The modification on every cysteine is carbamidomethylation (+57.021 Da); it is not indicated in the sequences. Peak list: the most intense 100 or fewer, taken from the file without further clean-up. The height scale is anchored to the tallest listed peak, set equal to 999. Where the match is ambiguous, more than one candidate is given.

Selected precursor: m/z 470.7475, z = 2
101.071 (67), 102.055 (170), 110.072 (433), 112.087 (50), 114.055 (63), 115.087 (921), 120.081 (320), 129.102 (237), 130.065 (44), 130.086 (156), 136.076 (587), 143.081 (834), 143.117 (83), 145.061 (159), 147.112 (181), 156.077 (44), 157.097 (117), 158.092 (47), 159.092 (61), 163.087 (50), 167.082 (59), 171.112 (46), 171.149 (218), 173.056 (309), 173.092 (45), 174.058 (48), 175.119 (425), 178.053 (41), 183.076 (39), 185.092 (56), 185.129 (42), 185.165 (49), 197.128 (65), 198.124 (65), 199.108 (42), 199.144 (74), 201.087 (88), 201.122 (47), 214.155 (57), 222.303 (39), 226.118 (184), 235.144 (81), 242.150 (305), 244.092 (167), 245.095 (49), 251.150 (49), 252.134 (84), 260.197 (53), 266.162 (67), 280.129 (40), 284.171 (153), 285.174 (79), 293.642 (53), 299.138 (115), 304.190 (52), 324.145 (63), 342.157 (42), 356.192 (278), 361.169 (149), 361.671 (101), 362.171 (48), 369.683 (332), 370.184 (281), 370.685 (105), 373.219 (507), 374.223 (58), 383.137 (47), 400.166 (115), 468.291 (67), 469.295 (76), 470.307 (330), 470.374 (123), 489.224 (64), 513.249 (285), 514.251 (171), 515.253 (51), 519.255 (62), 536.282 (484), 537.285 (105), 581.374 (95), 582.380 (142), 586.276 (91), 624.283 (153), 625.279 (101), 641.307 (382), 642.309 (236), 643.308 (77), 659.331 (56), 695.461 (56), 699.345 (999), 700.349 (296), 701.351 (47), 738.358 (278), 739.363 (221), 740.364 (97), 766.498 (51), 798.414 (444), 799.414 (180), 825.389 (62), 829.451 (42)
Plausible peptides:
1. (+43.01)-VVYYPTR, 0.99
Modified residues: carbamylation on the N-terminus | Formula: C44H65N11O12 | Monoisotopic mass: 939.4814 Da | Mass error: -1.0 ppm | Backbone bonds with an ion: 5 of 6
Peaks accounted for:
  112.087 R-NH3 immonium
  115.087 a1
  136.076 Y immonium
  143.081 b1
  158.092 y1-NH3
  171.112 int PT-CO
  175.119 y1
  199.108 int PT
  214.155 a2
  242.150 b2
  356.192 y3-NH3
  362.171 int YPT
  373.219 y3
  374.223 y3 isotope
  519.255 y4-NH3
  536.282 y4
  537.285 y4 isotope
  699.345 y5
  700.349 y5 isotope
  701.351 y5 2nd isotope
  798.414 y6
  799.414 y6 isotope

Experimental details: The sample material stems from Homo sapiens. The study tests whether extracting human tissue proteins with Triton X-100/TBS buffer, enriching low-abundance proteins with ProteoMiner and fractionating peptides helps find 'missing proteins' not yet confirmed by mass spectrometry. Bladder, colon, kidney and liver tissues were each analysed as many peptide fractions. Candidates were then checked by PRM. Sample details: material: liver tissue; method: LC-MS/MS, Q Exactive HF. Enzymatic digestion was performed using trypsin. The data were collected using HCD fragmentation.